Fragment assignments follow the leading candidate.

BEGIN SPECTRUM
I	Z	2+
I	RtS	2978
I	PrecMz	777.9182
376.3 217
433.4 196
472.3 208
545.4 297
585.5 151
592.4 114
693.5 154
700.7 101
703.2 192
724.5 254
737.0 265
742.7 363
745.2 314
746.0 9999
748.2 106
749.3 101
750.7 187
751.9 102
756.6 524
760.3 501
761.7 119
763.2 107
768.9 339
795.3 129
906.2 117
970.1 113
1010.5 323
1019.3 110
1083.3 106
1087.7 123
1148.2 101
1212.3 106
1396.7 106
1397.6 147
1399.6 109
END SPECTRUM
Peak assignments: 376.3 -> y1, 592.4 -> y3, 472.3 -> b2, 768.9 -> p-H2O++
Candidates, best first:
  [+229.1629]-IELC[+57.0215]AM[+15.9949]SEK[+229.1629]: highly likely
Chemical formula: C60[13C]8H117N13[15N]2O21S2
Error: +1.3 ppm
Intensity explained: 5%
Backbone bonds with an ion: 3 of 8
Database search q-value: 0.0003
Source protein: SWI/SNF-related matrix-associated actin-dependent regulator of chromatin subfamily A containing DEAD/H box 1 (SMARCAD1, Q9H4L7)
Precursor neutral mass: 1553.822 Da
Stretches of unproven order: I1-E2, L3-M6, S7-E8

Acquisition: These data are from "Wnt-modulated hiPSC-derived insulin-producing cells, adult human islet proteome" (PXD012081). In terms of species, the sample is from Homo sapiens. Sample conditions: run type: fraction series; material: hiPSC-derived pancreatic endocrine cells and adult pancreatic islets (mixed in TMT pool); extract: basic pH reversed-phase peptide fraction. Digested with trypsin. Spectra from Orbitrap Fusion, fragmentation method CID. Expect fragment mass errors of up to 0.5 m/z.